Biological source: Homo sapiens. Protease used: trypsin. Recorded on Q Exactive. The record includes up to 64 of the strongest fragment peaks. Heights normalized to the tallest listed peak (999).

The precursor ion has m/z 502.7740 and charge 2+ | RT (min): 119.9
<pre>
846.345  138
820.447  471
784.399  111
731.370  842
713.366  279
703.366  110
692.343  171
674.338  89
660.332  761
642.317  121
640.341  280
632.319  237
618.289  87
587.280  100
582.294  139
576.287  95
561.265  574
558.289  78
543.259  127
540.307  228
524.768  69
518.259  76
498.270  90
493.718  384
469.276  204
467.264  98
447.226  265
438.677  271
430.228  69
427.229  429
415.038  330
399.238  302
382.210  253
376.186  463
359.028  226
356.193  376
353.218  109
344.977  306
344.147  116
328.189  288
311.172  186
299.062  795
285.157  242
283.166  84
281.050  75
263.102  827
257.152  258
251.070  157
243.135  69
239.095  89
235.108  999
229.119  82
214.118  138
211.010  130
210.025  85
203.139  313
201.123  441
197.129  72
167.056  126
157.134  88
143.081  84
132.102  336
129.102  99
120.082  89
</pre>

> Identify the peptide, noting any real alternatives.
DFLAGGVAAAI (0.99)

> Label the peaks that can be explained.
120.082 imm F
132.102 y1
203.139 y2
214.118 int. GGV
235.108 a2
263.102 b2
285.157 int. AGGV
376.186 b3
447.226 b4
543.259 b6-H2O
561.265 b6
642.317 b7-H2O
660.332 b7
713.366 b8-H2O
731.370 b8
784.399 b9-H2O

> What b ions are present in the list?
b2, b3, b4, b6, b7 and b8.

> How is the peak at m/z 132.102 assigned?
m/z 132.102 = y1; the last residue (I), charge 1+.